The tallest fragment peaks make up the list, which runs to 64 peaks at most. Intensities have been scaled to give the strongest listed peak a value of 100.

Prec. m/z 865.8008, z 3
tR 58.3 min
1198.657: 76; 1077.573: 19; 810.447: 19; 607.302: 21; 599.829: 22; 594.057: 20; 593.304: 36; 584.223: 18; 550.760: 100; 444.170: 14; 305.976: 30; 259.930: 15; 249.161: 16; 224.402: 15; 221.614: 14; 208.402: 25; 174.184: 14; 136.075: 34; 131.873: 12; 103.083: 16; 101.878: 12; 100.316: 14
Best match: AAGGGSYKGHVDILAPTVQELAALEK
Assignment confidence: toss-up, 60%
Could also be: none of these - toss-up, 40%
Precursor neutral mass: 2594.381 Da
Peak assignments: 136.075 -> immonium Y | 550.760 -> b12 2+ | 599.829 -> y11 2+ | 607.302 -> b13 2+ | 1198.657 -> y11

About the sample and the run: The material is from Homo sapiens. The sample: run type: fraction series; material: kidney cortex biopsy, pooled; fraction: gel slice 09. The protease used was trypsin. The spectra were recorded on Q Exactive HF.